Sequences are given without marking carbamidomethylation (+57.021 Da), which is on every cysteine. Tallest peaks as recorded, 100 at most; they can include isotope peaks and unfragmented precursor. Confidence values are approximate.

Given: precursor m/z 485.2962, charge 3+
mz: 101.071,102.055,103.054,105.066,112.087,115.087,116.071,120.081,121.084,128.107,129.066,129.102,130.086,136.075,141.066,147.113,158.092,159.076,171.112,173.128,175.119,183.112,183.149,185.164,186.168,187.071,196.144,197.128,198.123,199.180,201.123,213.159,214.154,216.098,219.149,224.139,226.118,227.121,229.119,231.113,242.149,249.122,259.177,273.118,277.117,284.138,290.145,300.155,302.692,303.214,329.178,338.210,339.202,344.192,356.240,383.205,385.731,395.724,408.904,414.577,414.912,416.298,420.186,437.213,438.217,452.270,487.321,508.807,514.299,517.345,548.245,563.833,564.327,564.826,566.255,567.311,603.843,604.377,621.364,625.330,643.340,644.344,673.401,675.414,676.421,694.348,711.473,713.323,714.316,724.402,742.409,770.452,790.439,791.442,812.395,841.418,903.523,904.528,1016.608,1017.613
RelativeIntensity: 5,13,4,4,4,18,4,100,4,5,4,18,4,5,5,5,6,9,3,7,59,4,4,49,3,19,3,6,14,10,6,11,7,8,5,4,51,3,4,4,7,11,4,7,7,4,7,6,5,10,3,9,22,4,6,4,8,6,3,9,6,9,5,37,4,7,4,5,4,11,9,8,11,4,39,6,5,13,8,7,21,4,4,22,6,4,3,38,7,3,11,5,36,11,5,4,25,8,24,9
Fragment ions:
- imm(Q), 101.071
- imm(R-NH3), 112.087
- y1-NH3, 158.092
- y1, 175.119
- a2, 185.164
- a2 iso1, 186.168
- b2, 213.159
- y4++, 259.177
- internal-IDA, 300.155
- y5++, 302.692
- y2, 303.214
- y6++, 338.210
- internal-LPQ, 339.202
- y7++, 395.724
- y11+++, 414.577
- y11+++ iso1, 414.912
- y3, 416.298
- y8++, 452.270
- y9++, 508.807
- y4, 517.345
- y10-H2O++, 563.833
- y10-NH3++, 564.327
- y10-NH3++ iso1, 564.826
- internal-PQLID, 567.311
- y5, 604.377
- y11++, 621.364
- y6, 675.414
- y6 iso1, 676.421
- y7, 790.439
- y7 iso1, 791.442
- y8, 903.523
- y8 iso1, 904.528
- y9, 1016.608
- y9 iso1, 1017.613
Sequence: VLPQLIDASTLKR
Certainty: 99%
Alternative assignments: n/a
Elemental formula: C65H116N18O19
Calculated monoisotopic mass: 1452.8664 Da
Precursor mass error: +0.2 ppm
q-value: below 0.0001
Residues the ladder does not order: V1-L2, P3-Q4
Looks chimeric with: KSQLGEVFEFDR (3+), giving y2 290.145, b3 344.192, y3 437.213, b5 514.299, y4 566.255, b6 643.340, y5 713.323, b7 742.409, y6 812.395

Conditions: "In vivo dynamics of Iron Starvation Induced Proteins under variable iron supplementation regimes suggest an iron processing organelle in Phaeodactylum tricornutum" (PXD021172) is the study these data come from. The analysed material came from Phaeodactylum tricornutum. Recorded for this sample: material: cells. For digestion, trypsin was used. These spectra were measured on Q Exactive Plus.